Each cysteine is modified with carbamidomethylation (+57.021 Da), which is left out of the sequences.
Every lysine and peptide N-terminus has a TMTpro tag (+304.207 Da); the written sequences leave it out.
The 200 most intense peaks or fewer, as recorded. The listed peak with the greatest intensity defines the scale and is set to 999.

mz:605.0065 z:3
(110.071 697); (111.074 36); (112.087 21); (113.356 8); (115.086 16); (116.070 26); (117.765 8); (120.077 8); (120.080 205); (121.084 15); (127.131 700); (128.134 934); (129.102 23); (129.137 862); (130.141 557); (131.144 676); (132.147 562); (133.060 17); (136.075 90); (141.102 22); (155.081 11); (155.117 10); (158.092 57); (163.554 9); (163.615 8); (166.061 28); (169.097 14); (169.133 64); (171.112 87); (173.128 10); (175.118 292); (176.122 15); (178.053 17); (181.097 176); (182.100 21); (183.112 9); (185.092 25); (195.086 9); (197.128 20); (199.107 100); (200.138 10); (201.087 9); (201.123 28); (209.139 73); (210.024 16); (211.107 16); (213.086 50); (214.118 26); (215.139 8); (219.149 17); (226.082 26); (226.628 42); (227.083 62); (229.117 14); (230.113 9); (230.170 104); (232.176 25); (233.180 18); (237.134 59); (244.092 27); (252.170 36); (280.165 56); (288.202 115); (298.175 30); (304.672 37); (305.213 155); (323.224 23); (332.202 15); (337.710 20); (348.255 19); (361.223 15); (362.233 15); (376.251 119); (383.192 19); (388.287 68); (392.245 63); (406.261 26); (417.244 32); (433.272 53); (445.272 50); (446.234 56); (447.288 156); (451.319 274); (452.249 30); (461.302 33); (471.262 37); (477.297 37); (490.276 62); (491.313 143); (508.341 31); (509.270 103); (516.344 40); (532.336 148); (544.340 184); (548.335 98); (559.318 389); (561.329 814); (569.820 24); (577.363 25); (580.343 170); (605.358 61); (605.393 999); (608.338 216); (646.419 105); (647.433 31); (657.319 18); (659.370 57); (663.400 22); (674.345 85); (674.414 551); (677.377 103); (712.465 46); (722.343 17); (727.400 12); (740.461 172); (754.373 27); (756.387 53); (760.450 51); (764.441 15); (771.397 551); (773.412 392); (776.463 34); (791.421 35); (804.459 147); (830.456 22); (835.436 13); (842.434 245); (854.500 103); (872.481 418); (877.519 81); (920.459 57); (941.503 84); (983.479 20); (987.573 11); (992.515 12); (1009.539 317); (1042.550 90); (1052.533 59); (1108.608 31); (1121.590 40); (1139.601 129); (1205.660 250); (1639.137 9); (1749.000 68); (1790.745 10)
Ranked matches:
* M[+15.9949]GVPVHVNIEEIR | near certain
Modifications: oxidation on M1
Formula: C73[13C]7H134N20[15N]2O23S
Theoretical neutral mass: 1811.9888 Da
Bond coverage: 11 of 12
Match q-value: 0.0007
Order not shown by the fragments: I9-E10
Fragment ions:
mz,ion
110.07,H immonium
111.07,H immonium M+1
112.09,R-NH3 immonium
127.13,tag reporter
128.13,tag reporter
129.14,tag reporter
130.14,tag reporter
131.14,tag reporter
132.15,tag reporter
158.09,y(1)-NH3
175.12,y(1)
176.12,y(1) M+1
288.20,y(2)
305.21,cleaved tag
417.24,y(3)
445.27,b(2)-CH4SO
452.25,b(1)
471.26,b(6)²⁺
509.27,b(2)
544.34,b(3)-CH4SO
580.34,a(3)
608.34,b(3)
659.37,y(5)
740.46,b(5)-CH4SO
756.39,y(6)-NH3
773.41,y(6)
776.46,a(5)
804.46,b(5)
872.48,y(7)
877.52,b(6)-CH4SO
992.52,y(8)-NH3
1009.54,y(8)
1108.61,y(9)
1205.66,y(10)

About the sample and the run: Proteins were cut into peptides with trypsin. Run on Orbitrap Exploris 480. Peaks come from MaxQuant's processed lists, in which most multiply charged fragments are given as 1+.